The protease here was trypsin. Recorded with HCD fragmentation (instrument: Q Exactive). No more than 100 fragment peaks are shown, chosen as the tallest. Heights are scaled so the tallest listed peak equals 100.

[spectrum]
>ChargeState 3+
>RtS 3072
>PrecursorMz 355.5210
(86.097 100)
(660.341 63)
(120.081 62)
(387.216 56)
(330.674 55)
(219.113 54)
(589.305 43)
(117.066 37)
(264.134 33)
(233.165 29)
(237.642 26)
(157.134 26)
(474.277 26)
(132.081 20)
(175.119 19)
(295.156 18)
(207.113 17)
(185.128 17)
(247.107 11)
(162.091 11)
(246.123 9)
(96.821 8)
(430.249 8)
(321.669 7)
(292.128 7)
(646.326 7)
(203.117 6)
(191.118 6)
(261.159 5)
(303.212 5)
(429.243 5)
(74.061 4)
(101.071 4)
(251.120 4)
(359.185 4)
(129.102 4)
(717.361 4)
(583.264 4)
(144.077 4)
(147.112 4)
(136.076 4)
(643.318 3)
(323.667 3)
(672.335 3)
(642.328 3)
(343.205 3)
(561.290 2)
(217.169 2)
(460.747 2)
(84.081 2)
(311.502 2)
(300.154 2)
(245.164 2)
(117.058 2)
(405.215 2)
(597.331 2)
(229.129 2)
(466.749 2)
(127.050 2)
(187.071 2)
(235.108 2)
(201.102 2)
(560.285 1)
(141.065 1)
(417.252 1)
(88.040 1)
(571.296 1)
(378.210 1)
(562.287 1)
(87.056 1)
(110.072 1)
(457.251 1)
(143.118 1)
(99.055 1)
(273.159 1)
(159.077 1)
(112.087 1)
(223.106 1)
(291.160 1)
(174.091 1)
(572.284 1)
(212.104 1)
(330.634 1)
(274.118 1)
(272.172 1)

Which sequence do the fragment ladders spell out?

For the precursor at m/z 355.5210 in charge state 3+, the neutral mass is 1063.541 Da.

y ions read from the C-terminal end; the starting point is water plus a proton (19.018):
y1 175.119: +156.101 = R
y2 303.212: +128.093 = K
y3 417.252: +114.040 = N
y4 474.277: +57.025 = G
y5 589.305: +115.028 = D
y6 660.341: +71.036 = A
The last y ion falls 404.21 short of MH+, which corresponds to residues not identified by this step

b ladder from the N-terminus, baseline proton = 1.007:
b2 292.128: +291.121 = a gap, perhaps Q + Y
b3 405.215: +113.087 = L/I

So far the sequence reads [gap 291.121]LADGNKR, with masses in place of the unread parts. L = Leu or Ile.

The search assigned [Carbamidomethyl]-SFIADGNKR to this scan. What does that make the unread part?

291.121 Da is [Carbamidomethyl]-SF, whose residues add up to 291.122.
Whole peptide: calculated 1063.541 Da, measured 1063.541.

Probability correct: 90%
Labelled peaks:
84.081: Imm-K-NH3
86.097: Imm-L/I
87.056: Imm-N
88.040: Imm-D
112.087: Imm-R-NH3
117.066: a1
120.081: Imm-F
157.134: internal IA-CO
159.077: internal AD-CO
175.119: y1
185.128: internal IA
187.071: internal AD
229.129: y4-NH3++
233.165: internal FI-CO
237.642: y4++
261.159: internal FI
264.134: a2
274.118: b2-H2O
292.128: b2
295.156: y5++
300.154: internal IAD
303.212: y2
321.669: y6-H2O++
330.674: y6++
378.210: y7-H2O++
387.216: y7++
405.215: b3
417.252: y3
457.251: y4-NH3
460.747: y8++
474.277: y4
571.296: y5-H2O
589.305: y5
642.328: y6-H2O
643.318: y6-NH3
660.341: y6